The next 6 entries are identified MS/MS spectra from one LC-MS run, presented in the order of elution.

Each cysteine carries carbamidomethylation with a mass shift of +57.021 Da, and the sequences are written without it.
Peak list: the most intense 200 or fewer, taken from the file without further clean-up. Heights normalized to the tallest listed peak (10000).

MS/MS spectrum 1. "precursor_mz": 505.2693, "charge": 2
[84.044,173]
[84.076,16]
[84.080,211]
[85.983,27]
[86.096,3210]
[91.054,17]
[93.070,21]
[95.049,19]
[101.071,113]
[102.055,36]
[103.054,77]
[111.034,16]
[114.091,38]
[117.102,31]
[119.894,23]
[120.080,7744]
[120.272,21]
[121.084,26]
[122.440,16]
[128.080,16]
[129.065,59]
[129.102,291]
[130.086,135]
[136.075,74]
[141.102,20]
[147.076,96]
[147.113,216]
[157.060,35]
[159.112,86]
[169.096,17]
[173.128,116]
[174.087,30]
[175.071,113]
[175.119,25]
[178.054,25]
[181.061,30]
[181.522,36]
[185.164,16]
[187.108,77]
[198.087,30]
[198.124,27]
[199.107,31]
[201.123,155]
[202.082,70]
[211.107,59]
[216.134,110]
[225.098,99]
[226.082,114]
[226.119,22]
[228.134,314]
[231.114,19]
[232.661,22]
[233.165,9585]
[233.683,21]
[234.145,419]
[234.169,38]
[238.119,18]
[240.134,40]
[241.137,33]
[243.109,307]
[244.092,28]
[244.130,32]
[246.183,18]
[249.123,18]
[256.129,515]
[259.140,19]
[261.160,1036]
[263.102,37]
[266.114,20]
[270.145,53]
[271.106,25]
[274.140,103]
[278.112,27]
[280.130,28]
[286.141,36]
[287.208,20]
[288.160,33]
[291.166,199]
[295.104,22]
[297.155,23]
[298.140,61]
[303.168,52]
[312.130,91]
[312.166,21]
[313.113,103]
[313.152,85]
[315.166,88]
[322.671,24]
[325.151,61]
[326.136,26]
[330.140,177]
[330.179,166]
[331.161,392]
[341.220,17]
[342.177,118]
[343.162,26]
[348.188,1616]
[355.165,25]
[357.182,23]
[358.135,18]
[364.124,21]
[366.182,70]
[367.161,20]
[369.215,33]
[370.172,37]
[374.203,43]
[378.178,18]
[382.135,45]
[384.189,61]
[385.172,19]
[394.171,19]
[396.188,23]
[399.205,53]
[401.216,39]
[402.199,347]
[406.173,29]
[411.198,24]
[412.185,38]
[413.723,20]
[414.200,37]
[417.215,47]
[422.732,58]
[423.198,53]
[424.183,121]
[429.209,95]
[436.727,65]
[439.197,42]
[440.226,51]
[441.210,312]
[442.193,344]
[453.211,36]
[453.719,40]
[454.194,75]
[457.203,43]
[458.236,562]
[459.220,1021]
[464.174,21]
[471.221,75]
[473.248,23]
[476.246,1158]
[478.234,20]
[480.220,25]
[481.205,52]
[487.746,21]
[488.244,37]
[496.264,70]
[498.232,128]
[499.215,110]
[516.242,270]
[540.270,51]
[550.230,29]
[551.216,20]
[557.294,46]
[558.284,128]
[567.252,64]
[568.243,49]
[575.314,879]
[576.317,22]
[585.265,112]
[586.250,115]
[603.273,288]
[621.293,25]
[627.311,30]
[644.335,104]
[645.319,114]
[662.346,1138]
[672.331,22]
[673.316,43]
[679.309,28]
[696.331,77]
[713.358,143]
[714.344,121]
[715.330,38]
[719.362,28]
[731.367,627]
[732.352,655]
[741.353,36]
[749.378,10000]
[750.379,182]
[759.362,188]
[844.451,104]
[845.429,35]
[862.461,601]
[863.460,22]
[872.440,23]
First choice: FISSVQNSK [0.99]
Modifications: none
Calculated mass: 1008.5240 Da
Backbone bonds with an ion: 8 of 8
Protein: Protein TRIGALACTOSYLDIACYLGLYCEROL 4, chloroplastic (KIW84_014172, A0A9D5BMH1)
Neutral mass: 1008.524 Da
Peaks accounted for: 749.38: y7; 233.17: a2; 120.08: immonium F; 86.10: immonium L/I; 348.19: b3; 476.25: y4; 662.35: b6; 261.16: b2; 459.22: y4-NH3; 575.31: y5; 732.35: y7-NH3; 731.37: y7-H2O; 862.46: y8; 458.24: y4-H2O; 256.13: internal SSV-H2O; 234.15: y2; 331.16: y3-NH3; 402.20: internal SSVQ; 228.13: internal VQ; 243.11: internal QN; 129.10: y1-H2O; 147.11: y1; 84.08: immonium K-NH3; 759.36: b7-NH3; 750.38: y7 iso1; 330.14: internal QNS; 84.04: immonium Q-NH3; 330.18: b3-H2O; 201.12: internal IS; 130.09: y1-NH3; 558.28: y5-NH3; 342.18: internal VQN; 173.13: internal IS-CO; 645.32: b6-NH3; 175.07: internal SS; 101.07: immonium Q; 216.13: y2-H2O; 844.45: y8-H2O; 644.34: b6-H2O; 274.14: internal SSV; 147.08: internal SS-CO; 429.21: internal SVQN; 312.13: internal QNS-H2O; 315.17: internal SVQ; 159.11: internal SV-CO; 187.11: internal SV; 202.08: internal NS; 496.26: prec-H2O²⁺; 422.73: y8-H2O²⁺; 417.22: b4-H2O; 234.17: a2 iso1; 157.06: internal SS-H2O; 288.16: y5²⁺; 174.09: internal NS-CO; 121.08: immonium F iso1; 322.67: y6-H2O²⁺; 297.16: internal SVQ-H2O; 863.46: y8 iso1; 576.32: y5 iso1; 169.10: internal SV-H2O

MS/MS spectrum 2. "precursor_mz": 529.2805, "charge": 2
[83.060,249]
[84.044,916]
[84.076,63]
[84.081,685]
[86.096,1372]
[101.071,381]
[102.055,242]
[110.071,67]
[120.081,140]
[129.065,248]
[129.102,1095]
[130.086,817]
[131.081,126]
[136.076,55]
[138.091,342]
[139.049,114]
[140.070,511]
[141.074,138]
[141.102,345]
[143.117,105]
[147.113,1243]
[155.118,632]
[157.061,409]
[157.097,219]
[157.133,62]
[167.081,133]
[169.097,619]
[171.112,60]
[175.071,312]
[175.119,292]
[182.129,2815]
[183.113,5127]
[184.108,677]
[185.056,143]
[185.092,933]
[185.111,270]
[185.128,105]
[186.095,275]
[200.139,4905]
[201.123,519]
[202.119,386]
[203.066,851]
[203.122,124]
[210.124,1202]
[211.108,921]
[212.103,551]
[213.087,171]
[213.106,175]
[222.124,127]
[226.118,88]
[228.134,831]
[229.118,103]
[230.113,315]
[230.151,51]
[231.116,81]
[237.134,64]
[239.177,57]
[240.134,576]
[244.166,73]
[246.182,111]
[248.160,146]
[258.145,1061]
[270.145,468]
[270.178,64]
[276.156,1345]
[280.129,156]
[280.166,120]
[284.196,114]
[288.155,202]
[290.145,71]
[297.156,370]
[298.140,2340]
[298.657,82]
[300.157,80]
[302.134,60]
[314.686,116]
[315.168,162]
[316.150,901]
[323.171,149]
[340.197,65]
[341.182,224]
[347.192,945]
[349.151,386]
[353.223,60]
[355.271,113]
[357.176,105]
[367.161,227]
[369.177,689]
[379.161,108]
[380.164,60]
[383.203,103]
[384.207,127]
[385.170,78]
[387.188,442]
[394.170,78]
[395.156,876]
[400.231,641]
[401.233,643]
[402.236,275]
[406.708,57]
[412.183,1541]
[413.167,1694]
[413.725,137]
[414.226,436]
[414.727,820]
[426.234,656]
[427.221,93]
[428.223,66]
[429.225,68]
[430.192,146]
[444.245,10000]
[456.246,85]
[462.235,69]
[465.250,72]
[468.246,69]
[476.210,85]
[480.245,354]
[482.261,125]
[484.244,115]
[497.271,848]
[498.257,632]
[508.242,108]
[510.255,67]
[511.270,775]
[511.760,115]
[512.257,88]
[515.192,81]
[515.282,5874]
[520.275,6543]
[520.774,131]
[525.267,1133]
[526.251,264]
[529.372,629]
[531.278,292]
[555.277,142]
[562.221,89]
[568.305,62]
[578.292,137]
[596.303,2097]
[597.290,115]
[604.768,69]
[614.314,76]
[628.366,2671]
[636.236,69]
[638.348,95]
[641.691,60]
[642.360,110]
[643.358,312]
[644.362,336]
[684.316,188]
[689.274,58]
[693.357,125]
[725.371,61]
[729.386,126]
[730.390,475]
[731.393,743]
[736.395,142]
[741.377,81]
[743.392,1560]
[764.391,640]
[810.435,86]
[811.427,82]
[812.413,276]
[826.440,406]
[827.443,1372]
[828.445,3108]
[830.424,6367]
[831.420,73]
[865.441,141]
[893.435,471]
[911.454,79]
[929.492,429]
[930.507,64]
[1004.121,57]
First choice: QVSDIAPAEK [0.99]
Modifications: none
Calculated mass: 1056.5451 Da
Backbone bonds with an ion: 9 of 9
Neutral mass: 1056.546 Da
Peaks accounted for: 444.25: y4; 520.28: prec-H2O²⁺; 830.42: y8; 515.28: y5; 200.14: a2; 628.37: y6; 298.14: b3-NH3; 596.30: b6-H2O; 413.17: b4-NH3; 743.39: y7; 412.18: b4-H2O; 86.10: immonium L/I; 276.16: y2; 147.11: y1; 210.12: b2-H2O; 525.27: b5-H2O; 129.10: y1-H2O; 258.15: y5²⁺; 347.19: y3; 211.11: b2-NH3; 84.04: immonium E-H2O; 316.15: internal SDI; 203.07: internal SD; 497.27: y5-H2O; 228.13: b2; 130.09: y1-NH3; 369.18: internal APAE; 84.08: immonium K-NH3; 426.23: y4-H2O; 764.39: b8-H2O; 498.26: y5-NH3; 169.10: internal AP; 240.13: internal APA; 201.12: internal DI-CO; 893.44: b9-H2O; 387.19: internal SDIA; 929.49: y9; 101.07: a1; 297.16: b3-H2O; 141.10: internal AP-CO; 175.07: internal SD-CO; 812.41: y8-H2O; 526.25: b5-NH3; 102.06: immonium E; 315.17: b3; 430.19: b4; 185.06: internal SD-H2O; 520.77: prec-H2O²⁺ iso1; 693.36: b7-H2O; 314.69: y6²⁺; 597.29: b6-NH3; 185.13: internal IA; 229.12: internal DI; 427.22: y4-NH3; 456.25: y9-H2O²⁺; 300.16: internal DIA; 911.45: b9; 614.31: b6; 831.42: y8 iso1; 465.25: y9²⁺; 157.13: internal IA-CO; 302.13: internal VSD; 406.71: y8-H2O²⁺
Looks chimeric with: QTPSIEPQR (2+), giving 175.12: y1; 230.11: b2; 400.23: y3; 642.36: y5; 729.39: y6; 826.44: y7

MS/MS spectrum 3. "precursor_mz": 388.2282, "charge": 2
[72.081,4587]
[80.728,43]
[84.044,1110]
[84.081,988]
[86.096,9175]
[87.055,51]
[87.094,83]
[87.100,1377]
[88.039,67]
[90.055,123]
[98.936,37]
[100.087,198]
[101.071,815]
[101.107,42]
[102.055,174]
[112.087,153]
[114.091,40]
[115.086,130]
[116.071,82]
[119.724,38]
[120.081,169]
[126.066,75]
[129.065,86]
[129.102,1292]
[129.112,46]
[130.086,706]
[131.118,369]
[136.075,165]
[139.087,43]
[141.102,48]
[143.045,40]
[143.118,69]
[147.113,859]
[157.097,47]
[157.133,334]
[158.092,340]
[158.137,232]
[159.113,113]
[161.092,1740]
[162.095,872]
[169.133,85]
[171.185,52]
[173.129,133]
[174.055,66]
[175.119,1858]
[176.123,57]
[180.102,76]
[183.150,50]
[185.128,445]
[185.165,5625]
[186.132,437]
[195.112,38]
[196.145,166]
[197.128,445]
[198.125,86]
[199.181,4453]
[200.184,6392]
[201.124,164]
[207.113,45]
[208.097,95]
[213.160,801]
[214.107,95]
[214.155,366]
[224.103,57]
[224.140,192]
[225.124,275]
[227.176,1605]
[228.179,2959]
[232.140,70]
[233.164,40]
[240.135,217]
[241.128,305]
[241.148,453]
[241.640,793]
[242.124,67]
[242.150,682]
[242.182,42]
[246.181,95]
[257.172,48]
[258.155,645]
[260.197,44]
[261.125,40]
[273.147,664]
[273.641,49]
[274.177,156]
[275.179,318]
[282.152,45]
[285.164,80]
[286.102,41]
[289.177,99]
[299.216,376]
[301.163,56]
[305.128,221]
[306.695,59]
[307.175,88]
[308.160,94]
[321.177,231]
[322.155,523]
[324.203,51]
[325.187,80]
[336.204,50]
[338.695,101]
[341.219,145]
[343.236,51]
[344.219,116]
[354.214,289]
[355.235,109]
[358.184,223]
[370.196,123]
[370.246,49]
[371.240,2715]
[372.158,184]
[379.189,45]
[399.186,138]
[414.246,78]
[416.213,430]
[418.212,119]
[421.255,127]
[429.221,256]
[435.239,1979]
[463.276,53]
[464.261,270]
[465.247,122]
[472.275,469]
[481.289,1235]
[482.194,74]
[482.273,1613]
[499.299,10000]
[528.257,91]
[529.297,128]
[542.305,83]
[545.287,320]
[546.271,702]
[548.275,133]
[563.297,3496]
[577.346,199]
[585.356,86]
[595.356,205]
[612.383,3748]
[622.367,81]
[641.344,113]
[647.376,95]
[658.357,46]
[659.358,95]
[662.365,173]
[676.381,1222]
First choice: IAGVLM[+15.9949]R [0.99]
Modifications: oxidation on M6
Calculated mass: 774.4422 Da
Backbone bonds with an ion: 6 of 6
Protein: ENTH domain-containing protein (KIW84_072131, A0A9D4ZX14)
Neutral mass: 774.442 Da
Peaks accounted for: 86.10: immonium L/I; 72.08: immonium V; 371.24: y3-CH4SO; 435.24: y3; 175.12: y1; 87.10: immonium L/I iso1; 242.15: b3; 258.16: y2-CH4SO; 322.16: y2; 185.13: b2; 214.16: a3; 158.09: y1-NH3; 157.13: a2; 305.13: y2-NH3; 224.14: b3-H2O; 662.37: y6; 112.09: immonium R-NH3; 341.22: b4; 418.21: y3-NH3; 176.12: y1 iso1; 129.11: immonium R

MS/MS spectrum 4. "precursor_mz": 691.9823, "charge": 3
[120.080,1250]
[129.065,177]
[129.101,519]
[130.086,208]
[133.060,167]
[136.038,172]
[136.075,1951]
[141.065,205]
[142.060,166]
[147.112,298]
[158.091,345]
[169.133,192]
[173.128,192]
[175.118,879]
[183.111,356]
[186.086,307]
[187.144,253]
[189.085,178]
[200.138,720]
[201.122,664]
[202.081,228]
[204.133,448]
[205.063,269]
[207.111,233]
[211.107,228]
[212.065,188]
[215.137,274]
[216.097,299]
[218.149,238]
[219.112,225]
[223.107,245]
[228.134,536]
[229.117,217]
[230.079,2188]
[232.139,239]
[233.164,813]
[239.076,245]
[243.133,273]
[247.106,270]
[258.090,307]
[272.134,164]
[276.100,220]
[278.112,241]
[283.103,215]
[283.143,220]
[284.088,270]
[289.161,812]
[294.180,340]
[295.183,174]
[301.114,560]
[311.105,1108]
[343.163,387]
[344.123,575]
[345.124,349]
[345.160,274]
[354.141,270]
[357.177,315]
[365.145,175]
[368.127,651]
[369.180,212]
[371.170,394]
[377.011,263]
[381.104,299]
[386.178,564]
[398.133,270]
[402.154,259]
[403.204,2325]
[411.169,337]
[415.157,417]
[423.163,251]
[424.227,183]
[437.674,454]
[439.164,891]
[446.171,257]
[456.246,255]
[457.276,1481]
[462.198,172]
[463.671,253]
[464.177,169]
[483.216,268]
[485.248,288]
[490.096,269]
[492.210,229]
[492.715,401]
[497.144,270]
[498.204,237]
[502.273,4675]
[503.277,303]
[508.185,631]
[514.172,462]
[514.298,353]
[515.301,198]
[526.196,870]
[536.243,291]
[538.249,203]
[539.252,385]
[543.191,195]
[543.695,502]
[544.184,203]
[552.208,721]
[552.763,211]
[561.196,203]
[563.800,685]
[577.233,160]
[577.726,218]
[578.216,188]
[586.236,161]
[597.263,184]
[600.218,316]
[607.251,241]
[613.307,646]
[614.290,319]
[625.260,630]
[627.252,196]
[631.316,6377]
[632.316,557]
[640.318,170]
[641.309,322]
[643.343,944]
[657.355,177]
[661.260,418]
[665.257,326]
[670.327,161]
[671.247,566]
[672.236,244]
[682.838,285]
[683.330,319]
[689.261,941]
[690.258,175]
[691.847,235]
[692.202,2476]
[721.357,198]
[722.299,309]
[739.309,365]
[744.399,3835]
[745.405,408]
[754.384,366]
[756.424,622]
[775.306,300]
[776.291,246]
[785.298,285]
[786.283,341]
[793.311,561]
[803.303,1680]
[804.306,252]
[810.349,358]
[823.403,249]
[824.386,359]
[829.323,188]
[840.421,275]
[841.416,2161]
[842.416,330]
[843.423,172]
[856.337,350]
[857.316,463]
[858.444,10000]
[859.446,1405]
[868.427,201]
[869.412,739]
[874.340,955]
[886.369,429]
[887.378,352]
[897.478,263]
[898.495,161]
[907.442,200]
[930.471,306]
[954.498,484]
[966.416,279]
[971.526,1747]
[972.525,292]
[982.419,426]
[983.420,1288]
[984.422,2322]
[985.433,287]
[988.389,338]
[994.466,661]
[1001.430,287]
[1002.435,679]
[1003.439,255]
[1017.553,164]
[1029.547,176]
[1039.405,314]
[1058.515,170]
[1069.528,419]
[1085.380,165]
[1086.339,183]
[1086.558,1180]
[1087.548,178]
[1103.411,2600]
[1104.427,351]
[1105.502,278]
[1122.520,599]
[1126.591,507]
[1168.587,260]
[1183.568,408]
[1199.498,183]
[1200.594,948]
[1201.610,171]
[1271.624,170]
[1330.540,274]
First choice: YM[+15.9949]GASYNANDINLEVNGGR [0.99]
Modifications: oxidation on M2
Calculated mass: 2072.9222 Da
Backbone bonds with an ion: 17 of 18
Protein: Uncharacterized protein (KIW84_043268, A0A9D5AUG2)
Neutral mass: 2072.925 Da
Peaks accounted for: 858.44: y8; 631.32: y6; 502.27: y5; 744.40: y7; 1103.41: b10; 403.20: y4; 230.08: internal ND; 841.42: y8-NH3; 136.08: immonium Y; 971.53: y9; 803.30: b7; 859.45: y8 iso1; 1086.56: y10; 311.11: b2; 874.34: b8; 1200.59: y11; 689.26: b6; 439.16: b4; 175.12: y1; 526.20: b5; 289.16: y3; 200.14: internal IN-CO; 201.12: internal DI-CO; 368.13: b3; 613.31: y6-H2O; 508.19: b5-H2O; 625.26: b6-CH4SO; 671.25: b6-H2O; 386.18: y4-NH3; 301.11: internal AND; 632.32: y6 iso1; 228.13: internal IN; 954.50: y9-NH3; 857.32: b8-NH3; 1069.53: y10-NH3; 661.26: a6; 415.16: internal NAND; 745.41: y7 iso1; 1183.57: y11-NH3; 343.16: internal NDI; 739.31: b7-CH4SO; 856.34: b8-H2O; 158.09: y1-NH3; 786.28: b7-NH3; 988.39: b9; 411.17: a4; 842.42: y8-NH3 iso1; 614.29: y6-NH3; 357.18: internal NLE; 1039.41: b10-CH4SO; 186.09: internal NA; 503.28: y5 iso1; 775.31: a7; 216.10: internal GAS; 972.53: y9 iso1; 485.25: y5-NH3; 785.30: b7-H2O; 215.14: internal LE-CO; 1330.54: b12; 243.13: internal LE; 247.11: b2-CH4SO; 205.06: internal M[+15.9949]G; 456.25: internal DINL; 804.31: b7 iso1; 278.11: internal YN; 232.14: y2; 498.20: a5; 202.08: internal ND-CO; 276.10: internal M[+15.9949]GA; 229.12: internal DI; 129.07: internal GA; 365.15: internal SYN; 690.26: b6 iso1; 462.20: b5-CH4SO; 843.42: y8-NH3 iso2; 1271.62: y12; 272.13: y3-NH3

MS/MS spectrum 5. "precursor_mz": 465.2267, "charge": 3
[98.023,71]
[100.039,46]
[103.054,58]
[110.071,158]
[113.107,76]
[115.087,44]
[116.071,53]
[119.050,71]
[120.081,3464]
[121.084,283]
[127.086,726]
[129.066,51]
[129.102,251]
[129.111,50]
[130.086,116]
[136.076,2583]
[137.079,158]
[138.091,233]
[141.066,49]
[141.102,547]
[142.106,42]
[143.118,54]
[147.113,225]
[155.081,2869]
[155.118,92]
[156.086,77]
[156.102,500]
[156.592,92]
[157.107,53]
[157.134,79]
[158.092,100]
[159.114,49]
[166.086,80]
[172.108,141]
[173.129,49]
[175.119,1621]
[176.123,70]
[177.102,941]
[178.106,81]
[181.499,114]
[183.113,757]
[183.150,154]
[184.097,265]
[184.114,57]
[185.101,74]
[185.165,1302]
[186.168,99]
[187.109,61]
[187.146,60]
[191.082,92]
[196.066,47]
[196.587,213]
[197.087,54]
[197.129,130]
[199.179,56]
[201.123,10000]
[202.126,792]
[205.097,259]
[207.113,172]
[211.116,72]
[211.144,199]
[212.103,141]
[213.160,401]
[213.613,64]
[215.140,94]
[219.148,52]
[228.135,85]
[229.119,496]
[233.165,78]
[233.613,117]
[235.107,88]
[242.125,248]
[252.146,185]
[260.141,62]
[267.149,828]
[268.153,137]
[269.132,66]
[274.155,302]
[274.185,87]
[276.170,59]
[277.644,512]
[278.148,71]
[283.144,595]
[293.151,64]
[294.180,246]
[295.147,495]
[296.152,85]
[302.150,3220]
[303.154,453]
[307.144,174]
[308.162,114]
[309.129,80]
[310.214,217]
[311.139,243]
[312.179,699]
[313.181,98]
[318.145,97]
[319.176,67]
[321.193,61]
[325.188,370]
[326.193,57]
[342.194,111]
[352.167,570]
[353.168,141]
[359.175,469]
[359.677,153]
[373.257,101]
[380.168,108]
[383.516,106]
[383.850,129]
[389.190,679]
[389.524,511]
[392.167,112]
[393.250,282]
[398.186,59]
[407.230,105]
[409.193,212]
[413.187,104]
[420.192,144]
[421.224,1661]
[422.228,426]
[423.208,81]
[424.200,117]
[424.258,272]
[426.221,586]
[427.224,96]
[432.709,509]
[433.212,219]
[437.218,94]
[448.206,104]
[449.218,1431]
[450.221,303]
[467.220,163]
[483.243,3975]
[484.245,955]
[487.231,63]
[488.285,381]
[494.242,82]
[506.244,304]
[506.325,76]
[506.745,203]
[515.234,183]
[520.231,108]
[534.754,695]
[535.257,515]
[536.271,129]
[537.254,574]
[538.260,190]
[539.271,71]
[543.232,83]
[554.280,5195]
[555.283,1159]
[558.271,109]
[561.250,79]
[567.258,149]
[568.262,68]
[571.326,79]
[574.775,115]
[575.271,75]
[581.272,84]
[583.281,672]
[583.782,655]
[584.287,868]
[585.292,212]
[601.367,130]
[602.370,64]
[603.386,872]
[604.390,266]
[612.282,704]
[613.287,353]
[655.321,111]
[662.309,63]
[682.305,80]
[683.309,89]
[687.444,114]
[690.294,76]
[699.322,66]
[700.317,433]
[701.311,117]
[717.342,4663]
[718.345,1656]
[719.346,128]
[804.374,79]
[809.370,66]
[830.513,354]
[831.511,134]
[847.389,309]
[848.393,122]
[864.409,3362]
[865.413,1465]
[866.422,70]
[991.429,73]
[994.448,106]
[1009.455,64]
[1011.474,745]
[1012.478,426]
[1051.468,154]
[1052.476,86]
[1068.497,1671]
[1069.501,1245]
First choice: DLPGFFYAGNHR [0.99]
Modifications: none
Calculated mass: 1392.6575 Da
Backbone bonds with an ion: 10 of 11
Protein: Protoporphyrinogen oxidase (KIW84_035326, A0A9D4Y5T2)
Neutral mass: 1392.658 Da
Peaks accounted for: 201.12: a2; 554.28: y5; 717.34: y6; 483.24: y4; 120.08: immonium F; 864.41: y7; 302.15: internal PGF; 155.08: internal PG; 136.08: immonium Y; 1068.50: y9; 718.35: y6 iso1; 175.12: y1; 865.41: y7 iso1; 449.22: internal PGFF; 1069.50: y9 iso1; 555.28: y5 iso1; 484.25: y4 iso1; 177.10: internal GF-CO; 584.29: y10²⁺ iso2; 202.13: a2 iso1; 1011.47: y8; 127.09: internal PG-CO; 612.28: internal PGFFY; 312.18: y2; 534.75: y9²⁺; 389.19: y10³⁺; 583.28: y10²⁺; 583.78: y10²⁺ iso1; 283.14: internal FY-CO; 426.22: y3; 537.25: y5-NH3; 352.17: internal GFF; 535.26: y9²⁺ iso1; 277.64: y5²⁺; 389.52: y10³⁺ iso1; 432.71: y7²⁺; 229.12: b2; 359.18: y6²⁺; 303.15: internal PGF iso1; 700.32: y6-NH3; 1012.48: y8 iso1; 613.29: internal PGFFY iso1; 847.39: y7-NH3; 506.24: y8²⁺; 450.22: internal PGFF iso1; 121.08: immonium F iso1; 205.10: internal GF; 242.13: y4²⁺; 311.14: internal FY; 433.21: y7²⁺ iso1; 409.19: y3-NH3; 506.75: y8²⁺ iso1; 211.14: internal LP; 538.26: y5-NH3 iso1; 207.11: internal YA-CO; 110.07: immonium H; 137.08: immonium Y iso1; 1051.47: y9-NH3; 183.15: internal LP-CO; 359.68: y6²⁺ iso1; 353.17: internal GFF iso1; 719.35: y6 iso2; 848.39: y7-NH3 iso1; 424.20: y7-NH3²⁺; 233.61: y4-NH3²⁺; 308.16: b3-H2O; 380.17: internal AGNH; 994.45: y8-NH3; 158.09: y1-NH3; 313.18: y2 iso1; 427.22: y3 iso1; 156.59: y2²⁺; 235.11: internal YA; 1052.48: y9-NH3 iso1; 178.11: internal GF-CO iso1; 309.13: internal GNH; 156.09: internal PG iso1; 278.15: y5²⁺ iso1; 176.12: y1 iso1; 866.42: y7 iso2; 269.13: y5-NH3²⁺; 213.61: y3²⁺; 157.11: y1-H2O; 129.07: internal AG

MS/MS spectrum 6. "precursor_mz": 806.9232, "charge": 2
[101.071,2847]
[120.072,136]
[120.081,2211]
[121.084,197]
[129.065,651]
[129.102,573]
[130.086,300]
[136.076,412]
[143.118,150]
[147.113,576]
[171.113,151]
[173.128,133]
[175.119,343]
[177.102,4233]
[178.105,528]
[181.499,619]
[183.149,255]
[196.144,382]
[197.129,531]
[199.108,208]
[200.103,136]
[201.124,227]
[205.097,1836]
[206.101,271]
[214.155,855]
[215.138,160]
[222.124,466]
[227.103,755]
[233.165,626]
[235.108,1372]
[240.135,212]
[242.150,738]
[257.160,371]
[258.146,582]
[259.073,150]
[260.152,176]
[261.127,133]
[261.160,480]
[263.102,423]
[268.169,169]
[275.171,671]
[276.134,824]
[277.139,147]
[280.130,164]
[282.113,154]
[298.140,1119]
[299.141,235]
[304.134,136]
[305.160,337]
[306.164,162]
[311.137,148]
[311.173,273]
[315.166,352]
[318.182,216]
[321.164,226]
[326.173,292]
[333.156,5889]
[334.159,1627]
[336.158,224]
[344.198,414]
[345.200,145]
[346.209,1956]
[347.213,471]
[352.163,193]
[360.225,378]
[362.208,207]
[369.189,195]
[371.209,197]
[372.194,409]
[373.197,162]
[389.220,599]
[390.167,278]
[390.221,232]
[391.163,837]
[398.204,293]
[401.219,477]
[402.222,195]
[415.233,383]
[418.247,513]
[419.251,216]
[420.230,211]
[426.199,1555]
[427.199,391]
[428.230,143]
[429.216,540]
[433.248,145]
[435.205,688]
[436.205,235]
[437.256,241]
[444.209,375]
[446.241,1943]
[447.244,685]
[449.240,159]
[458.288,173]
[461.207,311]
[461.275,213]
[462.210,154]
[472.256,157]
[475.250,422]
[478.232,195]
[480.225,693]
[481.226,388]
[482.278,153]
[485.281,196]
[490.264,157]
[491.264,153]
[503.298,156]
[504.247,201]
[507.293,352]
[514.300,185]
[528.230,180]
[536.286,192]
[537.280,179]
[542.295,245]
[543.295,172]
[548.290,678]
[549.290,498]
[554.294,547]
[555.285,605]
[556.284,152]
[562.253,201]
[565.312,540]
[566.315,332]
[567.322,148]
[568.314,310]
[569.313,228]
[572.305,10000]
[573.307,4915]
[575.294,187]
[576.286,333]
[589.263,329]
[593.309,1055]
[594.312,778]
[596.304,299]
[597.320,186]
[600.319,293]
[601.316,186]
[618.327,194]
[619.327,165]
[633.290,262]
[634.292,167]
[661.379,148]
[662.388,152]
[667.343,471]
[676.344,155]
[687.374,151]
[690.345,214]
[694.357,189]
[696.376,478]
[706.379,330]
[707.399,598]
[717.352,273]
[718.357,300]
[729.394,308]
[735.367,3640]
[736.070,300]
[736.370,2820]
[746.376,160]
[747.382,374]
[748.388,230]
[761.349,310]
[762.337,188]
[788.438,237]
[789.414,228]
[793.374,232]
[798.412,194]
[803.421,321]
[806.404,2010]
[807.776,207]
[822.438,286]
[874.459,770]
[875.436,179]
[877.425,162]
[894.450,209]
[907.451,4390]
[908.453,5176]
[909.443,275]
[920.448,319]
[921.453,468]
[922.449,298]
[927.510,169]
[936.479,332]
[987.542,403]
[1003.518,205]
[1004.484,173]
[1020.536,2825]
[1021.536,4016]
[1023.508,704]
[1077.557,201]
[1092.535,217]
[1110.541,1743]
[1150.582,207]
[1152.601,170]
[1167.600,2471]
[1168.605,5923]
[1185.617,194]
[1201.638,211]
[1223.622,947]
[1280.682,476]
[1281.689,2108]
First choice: GFQIFITAYPEAQK [0.99]
Modifications: none
Calculated mass: 1611.8297 Da
Backbone bonds with an ion: 11 of 13
Protein: Amine oxidase domain-containing protein (KIW84_015059, A0A9D5BPR0)
Neutral mass: 1611.832 Da
Peaks accounted for: 572.31: y5; 333.16: b3; 573.31: y5 iso1; 907.45: y8; 177.10: a2; 735.37: y6; 101.07: immonium Q; 1020.54: y9; 736.37: y6 iso1; 1167.60: y10; 120.08: immonium F; 346.21: y3; 446.24: b4; 205.10: b2; 334.16: b3 iso1; 426.20: internal PEAQ; 235.11: internal AY; 298.14: internal PEA; 593.31: b5; 214.16: internal QI-CO; 276.13: internal FQ; 594.31: b5 iso1; 227.10: internal PE; 242.15: internal QI; 447.24: b4 iso1; 275.17: y2; 233.17: internal IF-CO; 389.22: internal FQI; 258.15: y2-NH3; 147.11: y1; 129.10: y1-H2O; 554.29: y5-H2O; 429.22: b4-NH3; 565.31: a5; 197.13: internal IT-H2O; 178.11: a2 iso1; 418.25: a4; 261.16: internal IF; 1280.68: y11; 347.21: y3 iso1; 475.25: y4; 344.20: internal FIT-H2O; 136.08: immonium Y; 427.20: internal PEAQ iso1; 257.16: y2-H2O; 305.16: a3; 576.29: b5-NH3; 566.32: a5 iso1; 461.21: internal AYPE; 130.09: y1-NH3; 390.17: internal YPE; 717.35: y6-H2O; 206.10: b2 iso1; 299.14: internal PEA iso1; 390.22: internal FQI iso1; 336.16: internal TAY; 419.25: a4 iso1; 199.11: internal PE-CO; 1150.58: y10-NH3; 362.21: internal FIT; 1003.52: y9-NH3; 121.08: immonium F iso1; 798.41: prec-NH3²⁺; 536.29: internal FQIF; 575.29: b5-H2O; 280.13: internal PEA-H2O; 306.16: a3 iso1; 215.14: internal IT; 449.24: internal ITAY; 462.21: internal AYPE iso1; 567.32: a5 iso2; 277.14: internal FQ iso1; 345.20: internal FIT-H2O iso1; 428.23: b4-H2O; 200.10: internal AQ

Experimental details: The analysed material came from Lathyrus oleraceus. The study asks how lipids move from the chloroplast envelope to the thylakoid membrane, testing for direct membrane contacts. Pea chloroplast membranes were split into inner envelope and thylakoid fractions and then separated on continuous sucrose gradients. Serial gradient fractions were profiled by proteomics to find proteins enriched in an intermediate-density membrane population. Recorded for this sample: material: chloroplast membrane fraction; extract: sucrose gradient membrane fraction, in-gel tryptic digest. For digestion, trypsin was used. Instrument for these spectra: Orbitrap Eclipse.